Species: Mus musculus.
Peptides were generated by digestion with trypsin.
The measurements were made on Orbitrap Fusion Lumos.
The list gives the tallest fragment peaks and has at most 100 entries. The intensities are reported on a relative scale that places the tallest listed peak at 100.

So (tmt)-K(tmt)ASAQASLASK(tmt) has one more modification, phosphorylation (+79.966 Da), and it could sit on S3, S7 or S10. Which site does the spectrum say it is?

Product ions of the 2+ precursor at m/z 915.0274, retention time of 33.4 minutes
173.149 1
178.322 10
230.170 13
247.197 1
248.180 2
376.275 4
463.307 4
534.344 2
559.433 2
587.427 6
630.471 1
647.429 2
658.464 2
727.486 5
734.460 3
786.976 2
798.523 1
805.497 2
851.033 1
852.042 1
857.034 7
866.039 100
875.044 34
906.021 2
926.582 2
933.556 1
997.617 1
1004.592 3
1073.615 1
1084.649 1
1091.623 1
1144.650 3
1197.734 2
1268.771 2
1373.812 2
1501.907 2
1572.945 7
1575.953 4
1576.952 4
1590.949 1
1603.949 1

Fits S3, not S7: y5+ at 734.460, y6+ at 805.497 and y8+ at 1004.592. On the basis of y2+ at 463.307, y5+ at 734.460 and y8+ at 1004.592, the site that fits is S3, not S10. The answer is S3, corresponding to (tmt)-K(tmt)AS(ph)AQASLASK(tmt).

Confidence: almost certain, 99%
Assigned peaks: {"prec-H3PO4++": 866.04, "tag ion": 230.17, "b1+": 587.43, "b3-H3PO4+": 727.49, "y2+": 463.31, "y1+": 376.28, "y10-H3PO4+": 1144.65, "y8+": 1004.59, "y5+": 734.46, "b9-H3PO4+": 1268.77, "y3+": 534.34, "y6+": 805.50, "prec-H2O++": 906.02, "b5-H3PO4+": 926.58, "a1+": 559.43, "b2+": 658.46, "y4+": 647.43, "b8-H3PO4+": 1197.73, "y9-H3PO4+": 1073.62, "b7-H3PO4+": 1084.65, "a2+": 630.47, "b6-H3PO4+": 997.62, "b4-H3PO4+": 798.52, "y7+": 933.56}